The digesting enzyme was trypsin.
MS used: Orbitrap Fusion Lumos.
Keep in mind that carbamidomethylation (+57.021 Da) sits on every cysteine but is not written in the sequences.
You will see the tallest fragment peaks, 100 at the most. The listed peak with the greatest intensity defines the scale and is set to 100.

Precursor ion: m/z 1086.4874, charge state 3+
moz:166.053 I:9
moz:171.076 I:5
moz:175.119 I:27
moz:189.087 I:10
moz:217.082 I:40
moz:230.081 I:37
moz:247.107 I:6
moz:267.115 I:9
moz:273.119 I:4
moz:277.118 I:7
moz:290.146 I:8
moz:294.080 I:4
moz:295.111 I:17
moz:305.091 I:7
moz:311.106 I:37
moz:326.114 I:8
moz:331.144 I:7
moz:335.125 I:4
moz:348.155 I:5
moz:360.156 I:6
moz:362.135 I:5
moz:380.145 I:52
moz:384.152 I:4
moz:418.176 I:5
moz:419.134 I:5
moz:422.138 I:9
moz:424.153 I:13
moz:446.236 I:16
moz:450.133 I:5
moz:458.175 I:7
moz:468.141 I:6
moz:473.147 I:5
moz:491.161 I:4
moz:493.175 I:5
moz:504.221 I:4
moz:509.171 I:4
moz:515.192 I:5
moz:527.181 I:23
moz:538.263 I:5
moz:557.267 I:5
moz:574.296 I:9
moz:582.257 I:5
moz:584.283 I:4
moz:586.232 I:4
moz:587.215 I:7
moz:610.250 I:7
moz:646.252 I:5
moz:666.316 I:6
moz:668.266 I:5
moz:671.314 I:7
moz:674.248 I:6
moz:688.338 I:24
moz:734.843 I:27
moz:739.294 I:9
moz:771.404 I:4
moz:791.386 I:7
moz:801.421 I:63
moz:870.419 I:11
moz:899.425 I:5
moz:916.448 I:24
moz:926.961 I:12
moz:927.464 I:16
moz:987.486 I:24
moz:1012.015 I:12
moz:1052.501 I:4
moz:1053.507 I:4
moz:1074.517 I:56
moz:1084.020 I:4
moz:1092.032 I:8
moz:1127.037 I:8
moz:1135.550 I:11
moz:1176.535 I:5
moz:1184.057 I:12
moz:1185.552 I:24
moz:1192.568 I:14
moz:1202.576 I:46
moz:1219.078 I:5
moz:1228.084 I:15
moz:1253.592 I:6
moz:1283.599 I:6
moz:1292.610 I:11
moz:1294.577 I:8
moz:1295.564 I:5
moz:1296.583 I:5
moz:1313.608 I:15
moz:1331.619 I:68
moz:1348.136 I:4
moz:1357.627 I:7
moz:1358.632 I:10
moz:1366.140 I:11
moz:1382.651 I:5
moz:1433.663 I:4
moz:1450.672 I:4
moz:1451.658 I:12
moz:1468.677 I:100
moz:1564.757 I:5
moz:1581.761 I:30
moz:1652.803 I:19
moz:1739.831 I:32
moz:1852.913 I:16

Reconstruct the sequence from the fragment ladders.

Precursor m/z 1086.4874, charge 3+, neutral mass 3256.440 Da.

Series: y; read from: C-terminus; start: water plus a proton (19.018):
y1 175.119: +156.101 = R
y2 290.146: +115.027 = D
y? 446.236: +156.090 = maybe R, or G + V; order not shown
y? 574.296: +128.060 = Q
y? 688.338: +114.042 = N
y? 801.421: +113.083 = L/I
y? 916.448: +115.027 = D
y? 987.486: +71.038 = A
y? 1074.517: +87.031 = S
y? 1202.576: +128.059 = Q
y? 1331.619: +129.043 = E
y? 1468.677: +137.058 = H
y? 1581.761: +113.084 = L/I
y? 1652.803: +71.042 = A
y? 1739.831: +87.028 = S
y? 1852.913: +113.082 = L/I
The gap from the last y ion to the whole peptide (MH+) is 1404.53, which corresponds to a gap that this step does not resolve

Here is the b series, read from the N-terminus and starting from a proton (1.007):
b2 217.082: +216.075 = maybe D + T, or E + S; order not shown
b3 380.145: +163.063 = Y
b4 527.181: +147.036 = M(+15.99)
b5 674.248: +147.067 = F

Between the cleavages of b 674.248 and y 1852.913, by the precursor mass: 731.29 = a gap that this step does not resolve

From these steps alone: [gap 216.075]YM[Oxidation]F[gap 731.29]LSALHEQSADLNQ[gap 156.090]DR. L stands for leucine or isoleucine, which have the same mass.

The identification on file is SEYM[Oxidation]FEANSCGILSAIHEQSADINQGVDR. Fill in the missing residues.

216.075 Da is SE, whose residues add up to 216.075.
731.29 Da is EANSC[Carbamidomethyl]GI, whose residues add up to 731.291.
156.090 Da is GV, whose residues add up to 156.090.
Total: 3256.440 Da calculated, 3256.440 Da from the precursor.

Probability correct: 0.99
Explained peaks: 175.119 = y1; 189.087 = a2; 217.082 = b2; 267.115 = internal M[Oxidation]F-CO; 273.119 = y2-NH3; 277.118 = internal FE; 290.146 = y2; 295.111 = internal M[Oxidation]F; 305.091 = internal SCG; 311.106 = internal YM[Oxidation]; 331.144 = internal CGI; 348.155 = internal FEA; 362.135 = b3-H2O; 380.145 = b3; 418.176 = internal SCGI; 419.134 = internal NSCG; 424.153 = internal M[Oxidation]FE; 446.236 = y4; 458.175 = internal YM[Oxidation]F; 509.171 = b4-H2O; 527.181 = b4; 557.267 = y5-NH3; 574.296 = y5; 587.215 = internal EYM[Oxidation]F; 610.250 = b5-CH4SO; 646.252 = a5; 666.316 = y12 2+; 671.314 = y6-NH3; 674.248 = b5; 688.338 = y6; 734.843 = y13 2+; 739.294 = b6-CH4SO; 791.386 = y14 2+; 801.421 = y7; 870.419 = y16 2+; 899.425 = y8-NH3; 916.448 = y8; 926.961 = y17 2+; 927.464 = y17 2+ 13C; 987.486 = y9; 1012.015 = y19 2+; 1074.517 = y10; 1092.032 = y20 2+; 1127.037 = y21-NH3 2+; 1135.550 = y21 2+; 1184.057 = y22-NH3 2+; 1185.552 = y11-NH3; 1192.568 = y22 2+; 1202.576 = y11; 1219.078 = y23-H2O 2+; 1228.084 = y23 2+; 1283.599 = y24-H2O 2+; 1292.610 = y24 2+; 1313.608 = y12-H2O; 1331.619 = y12; 1357.627 = y25-NH3 2+; 1366.140 = y25 2+; 1450.672 = y13-H2O; 1451.658 = y13-NH3; 1468.677 = y13; 1581.761 = y14; 1652.803 = y15; 1739.831 = y16; 1852.913 = y17